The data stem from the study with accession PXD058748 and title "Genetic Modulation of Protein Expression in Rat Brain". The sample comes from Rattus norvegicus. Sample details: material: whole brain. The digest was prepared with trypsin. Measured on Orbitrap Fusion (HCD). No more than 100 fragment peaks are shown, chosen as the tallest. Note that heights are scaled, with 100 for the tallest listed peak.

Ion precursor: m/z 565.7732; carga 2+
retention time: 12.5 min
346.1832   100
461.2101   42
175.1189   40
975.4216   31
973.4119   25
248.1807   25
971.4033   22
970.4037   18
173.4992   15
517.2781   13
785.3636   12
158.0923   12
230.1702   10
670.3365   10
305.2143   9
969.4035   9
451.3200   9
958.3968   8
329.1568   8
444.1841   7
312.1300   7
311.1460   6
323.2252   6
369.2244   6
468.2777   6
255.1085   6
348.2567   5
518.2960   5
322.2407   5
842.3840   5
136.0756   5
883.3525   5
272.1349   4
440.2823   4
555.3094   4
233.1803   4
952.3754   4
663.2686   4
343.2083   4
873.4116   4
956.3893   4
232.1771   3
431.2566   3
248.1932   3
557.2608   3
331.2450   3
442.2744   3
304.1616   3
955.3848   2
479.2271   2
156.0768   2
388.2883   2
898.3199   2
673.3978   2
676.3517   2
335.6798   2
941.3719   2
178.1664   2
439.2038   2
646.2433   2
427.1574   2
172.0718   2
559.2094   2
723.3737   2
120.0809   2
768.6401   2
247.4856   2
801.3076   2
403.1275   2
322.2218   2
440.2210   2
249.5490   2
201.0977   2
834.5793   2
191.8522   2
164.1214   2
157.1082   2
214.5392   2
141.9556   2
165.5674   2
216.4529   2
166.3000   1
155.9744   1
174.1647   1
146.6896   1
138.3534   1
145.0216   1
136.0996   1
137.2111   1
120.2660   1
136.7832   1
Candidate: [TMTpro]-YSDDGNR
Certainty: 0.98
Elemental formula: C40[13C]7H72N12[15N]2O18 | Error: -0.5 ppm | Backbone bonds with an ion: 6 of 6 | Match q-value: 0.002 | Taxon: Rattus norvegicus | Neutral mass: 1129.532 Da
Fragment assignments:
| m/z | ion |
|---|---|
| 136.0756 | imm(Y) |
| 157.1082 | y1-H2O+ |
| 158.0923 | y1-NH3+ |
| 172.0718 | int. GN |
| 175.1189 | y1+ |
| 272.1349 | y2-NH3+ |
| 305.2143 | cleaved tag |
| 329.1568 | y3-NH3+ |
| 346.1832 | y3+ |
| 440.2823 | a1+ |
| 444.1841 | y4-NH3+ |
| 461.2101 | y4+ |
| 468.2777 | b1+ |
| 555.3094 | b2+ |
| 557.2608 | parent-NH3++ |
| 559.2094 | y5-NH3+ |
| 646.2433 | y6-NH3+ |
| 663.2686 | y6+ |
| 670.3365 | b3+ |
| 785.3636 | b4+ |
| 842.3840 | b5+ |